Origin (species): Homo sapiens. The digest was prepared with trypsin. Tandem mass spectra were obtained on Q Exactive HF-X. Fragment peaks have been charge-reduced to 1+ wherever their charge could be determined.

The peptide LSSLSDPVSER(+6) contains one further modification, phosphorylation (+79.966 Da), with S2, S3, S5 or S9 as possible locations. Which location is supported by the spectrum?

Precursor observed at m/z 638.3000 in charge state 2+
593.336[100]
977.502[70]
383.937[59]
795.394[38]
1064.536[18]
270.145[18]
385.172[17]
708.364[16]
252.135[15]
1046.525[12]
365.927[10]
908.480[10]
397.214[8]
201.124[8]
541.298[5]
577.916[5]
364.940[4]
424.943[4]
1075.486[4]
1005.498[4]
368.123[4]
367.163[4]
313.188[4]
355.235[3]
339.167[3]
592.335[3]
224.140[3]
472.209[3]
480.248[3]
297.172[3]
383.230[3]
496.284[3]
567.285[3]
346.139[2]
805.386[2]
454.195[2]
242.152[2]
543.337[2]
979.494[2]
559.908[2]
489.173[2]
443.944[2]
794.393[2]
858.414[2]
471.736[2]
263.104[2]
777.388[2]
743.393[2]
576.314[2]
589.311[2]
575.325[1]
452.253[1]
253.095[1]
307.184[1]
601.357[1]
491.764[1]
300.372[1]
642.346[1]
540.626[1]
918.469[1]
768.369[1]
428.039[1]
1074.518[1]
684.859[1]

Modification at S3 explains b2 at 201.124 and y9 at 1075.486; modification at S2 does not. There is a fit between b3 at 368.123, y7 at 795.394 and y8 at 908.480 and S3, and none between b3 at 368.123, y7 at 795.394 and y8 at 908.480 and S5. When tested against y5 at 593.336, y6 at 708.364 and y7 at 795.394, the placement at S3 holds and the placement at S9 does not. So it is S3: LSS(ph)LSDPVSER(+6).

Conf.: 0.99
Peak annotations: 201.124: b2, 270.145: b3-98, 297.172: y5^2, 368.123: b3, 383.230: b4-98, 397.214: y3, 496.284: y4, 575.325: y5-18, 576.314: y5-17, 589.311: precursor-98^2, 593.336: y5, 708.364: y6, 777.388: y7-18, 795.394: y7, 908.480: y8, 977.502: y9-98, 1064.536: y10-98, 1075.486: y9